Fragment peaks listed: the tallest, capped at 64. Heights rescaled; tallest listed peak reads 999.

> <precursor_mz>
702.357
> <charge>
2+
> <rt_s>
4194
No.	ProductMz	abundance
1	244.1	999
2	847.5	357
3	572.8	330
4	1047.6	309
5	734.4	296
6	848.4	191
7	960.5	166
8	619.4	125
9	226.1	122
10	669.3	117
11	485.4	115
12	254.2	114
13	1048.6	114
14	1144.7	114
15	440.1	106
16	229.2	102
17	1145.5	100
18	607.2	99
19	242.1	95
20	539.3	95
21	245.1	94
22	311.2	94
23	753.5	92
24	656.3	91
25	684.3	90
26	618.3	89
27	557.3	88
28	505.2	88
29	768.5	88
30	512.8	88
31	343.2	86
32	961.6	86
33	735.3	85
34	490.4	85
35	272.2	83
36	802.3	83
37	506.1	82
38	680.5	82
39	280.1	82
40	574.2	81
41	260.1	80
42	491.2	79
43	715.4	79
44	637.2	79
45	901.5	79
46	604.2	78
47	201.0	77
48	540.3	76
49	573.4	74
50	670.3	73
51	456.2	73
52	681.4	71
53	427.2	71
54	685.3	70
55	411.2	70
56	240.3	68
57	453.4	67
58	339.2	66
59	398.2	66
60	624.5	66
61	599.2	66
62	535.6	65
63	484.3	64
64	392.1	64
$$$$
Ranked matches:
1. GDSPSLLDEFVPK (0.99)
PTMs: none | Theoretical neutral mass: 1402.6980 Da | Bonds covered: 9 of 12 | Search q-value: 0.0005 | Neutral mass: 1402.699 Da | Residues whose order the peaks leave open: G1-S3, P12-K13
Ions assigned:
226.1 → y2-H2O
242.1 → b3-H2O
244.1 → y2
260.1 → b3
339.2 → b4-H2O
343.2 → y3
427.2 → b5-NH3
490.4 → y4
539.3 → b6-H2O
557.3 → b6
572.8 → y10²⁺
619.4 → y5
734.4 → y6
735.3 → y6 isotope
847.5 → y7
848.4 → y7 isotope
960.5 → y8
961.6 → y8 isotope
1047.6 → y9
1048.6 → y9 isotope
1144.7 → y10
1145.5 → y10 isotope

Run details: Biological source: Arabidopsis thaliana. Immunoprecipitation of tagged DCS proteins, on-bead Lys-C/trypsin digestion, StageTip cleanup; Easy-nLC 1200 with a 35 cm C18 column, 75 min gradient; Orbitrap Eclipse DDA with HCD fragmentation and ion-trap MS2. Experimental condition: genotype: DCS5 overexpression (YFP tag); treatment: immunoprecipitation bait DCS5 (YFP tag). The proteins had been digested by trypsin. Fragment ions were generated by HCD. The fragment scans are low resolution (about ±0.5 m/z).